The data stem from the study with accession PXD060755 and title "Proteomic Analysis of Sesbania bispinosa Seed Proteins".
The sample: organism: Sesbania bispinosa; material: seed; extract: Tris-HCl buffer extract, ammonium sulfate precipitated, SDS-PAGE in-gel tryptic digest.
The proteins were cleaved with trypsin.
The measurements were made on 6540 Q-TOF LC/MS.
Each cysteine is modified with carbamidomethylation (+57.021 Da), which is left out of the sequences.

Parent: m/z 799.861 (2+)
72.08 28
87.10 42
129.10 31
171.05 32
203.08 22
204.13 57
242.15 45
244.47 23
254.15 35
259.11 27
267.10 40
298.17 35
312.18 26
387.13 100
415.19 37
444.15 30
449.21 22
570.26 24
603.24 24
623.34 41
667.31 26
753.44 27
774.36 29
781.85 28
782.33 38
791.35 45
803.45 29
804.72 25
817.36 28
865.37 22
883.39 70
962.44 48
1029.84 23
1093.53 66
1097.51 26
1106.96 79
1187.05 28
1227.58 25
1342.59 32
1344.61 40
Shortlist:
1. EQM(ox)TPLSEYEDKL	fairly high
PTMs: oxidation on M3
Formula: C68H107N15O27S
Monoisotopic mass: 1597.7182 Da
Intensity explained: 24%
Explained peaks:
72.08 28 none
87.10 42 none
129.10 31 none
171.05 32 none
203.08 22 none
204.13 57 none
242.15 45 none
244.47 23 none
254.15 35 none
259.11 27 none
267.10 40 none
298.17 35 none
312.18 26 none
387.13 100 b3-H2O
415.19 37 none
444.15 30 none
449.21 22 none
570.26 24 none
603.24 24 b5
623.34 41 none
667.31 26 y5
753.44 27 none
774.36 29 none
781.85 28 none
782.33 38 none
791.35 45 p-NH3^2+
803.45 29 none
804.72 25 none
817.36 28 none
865.37 22 y7-H2O
883.39 70 y7
962.44 48 none
1029.84 23 none
1093.53 66 y9
1097.51 26 none
1106.96 79 none
1187.05 28 none
1227.58 25 none
1342.59 32 none
1344.61 40 none